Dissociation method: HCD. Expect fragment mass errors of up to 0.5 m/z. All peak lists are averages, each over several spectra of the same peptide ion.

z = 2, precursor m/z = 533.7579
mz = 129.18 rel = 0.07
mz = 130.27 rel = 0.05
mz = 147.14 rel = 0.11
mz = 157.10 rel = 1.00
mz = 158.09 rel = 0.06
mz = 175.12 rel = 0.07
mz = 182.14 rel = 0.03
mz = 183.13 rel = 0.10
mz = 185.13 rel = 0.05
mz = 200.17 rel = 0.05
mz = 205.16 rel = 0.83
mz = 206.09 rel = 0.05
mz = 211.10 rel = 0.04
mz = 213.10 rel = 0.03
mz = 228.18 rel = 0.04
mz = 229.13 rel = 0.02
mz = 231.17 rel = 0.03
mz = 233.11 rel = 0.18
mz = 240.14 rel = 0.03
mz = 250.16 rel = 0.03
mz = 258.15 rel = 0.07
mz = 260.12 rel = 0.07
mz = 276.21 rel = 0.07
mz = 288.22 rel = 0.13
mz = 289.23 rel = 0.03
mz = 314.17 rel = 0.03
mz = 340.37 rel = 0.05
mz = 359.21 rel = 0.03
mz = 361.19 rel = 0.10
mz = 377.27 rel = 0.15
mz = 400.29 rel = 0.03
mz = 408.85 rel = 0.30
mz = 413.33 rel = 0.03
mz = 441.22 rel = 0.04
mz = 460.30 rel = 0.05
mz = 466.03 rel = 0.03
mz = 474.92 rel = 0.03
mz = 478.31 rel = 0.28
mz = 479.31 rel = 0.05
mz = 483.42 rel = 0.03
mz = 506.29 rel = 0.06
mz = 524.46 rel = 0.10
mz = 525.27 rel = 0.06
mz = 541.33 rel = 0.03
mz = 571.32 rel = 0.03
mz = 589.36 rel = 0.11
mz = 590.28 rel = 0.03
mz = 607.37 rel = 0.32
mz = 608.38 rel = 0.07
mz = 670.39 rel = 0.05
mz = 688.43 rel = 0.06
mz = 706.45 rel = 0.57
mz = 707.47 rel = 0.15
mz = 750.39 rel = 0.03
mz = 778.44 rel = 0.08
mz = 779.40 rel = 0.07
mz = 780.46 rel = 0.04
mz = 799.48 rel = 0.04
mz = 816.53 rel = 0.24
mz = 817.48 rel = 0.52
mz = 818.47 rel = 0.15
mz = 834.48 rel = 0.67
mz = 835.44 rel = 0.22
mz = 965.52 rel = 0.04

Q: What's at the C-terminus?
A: K, that is, lysine.

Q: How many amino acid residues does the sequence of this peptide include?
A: 9 amino acid residues.

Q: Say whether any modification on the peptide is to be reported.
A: No, none to report.

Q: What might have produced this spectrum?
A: TMQVETTEK [99%]

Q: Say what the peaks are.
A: 147.14: y1+ +K, 276.21: y2+ +E, 377.27: y3+ +T, 478.31: y4+ +T, 607.37: y5+ +E, 706.45: y6+ +V, 834.48: y7+ +Q, 965.52: y8+ +M, 233.11: b2+ +TM, 361.19: b3+ +Q, 589.36: b5+ +VE, 129.18: y1-H2O+, 258.15: y2-H2O+, 359.21: y3-H2O+, 688.43: y6-H2O+, 816.53: y7-H2O+, 817.48: y7-NH3+, 408.85: y7-H2O++, 571.32: b5-H2O+, 205.16: a2+, 479.31: y4+ 13C, 608.38: y5+ 13C, 707.47: y6+ 13C, 818.47: y7-NH3+ 13C, 835.44: y7+ 13C

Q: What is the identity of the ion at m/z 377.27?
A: The annotation at m/z 377.27 is y3+, which stands for the last 3 residues (TEK), charge 1+.

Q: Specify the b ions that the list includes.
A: b2, b3 and b5.

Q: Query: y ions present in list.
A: y1, y2, y3, y4, y5, y6, y7 and y8.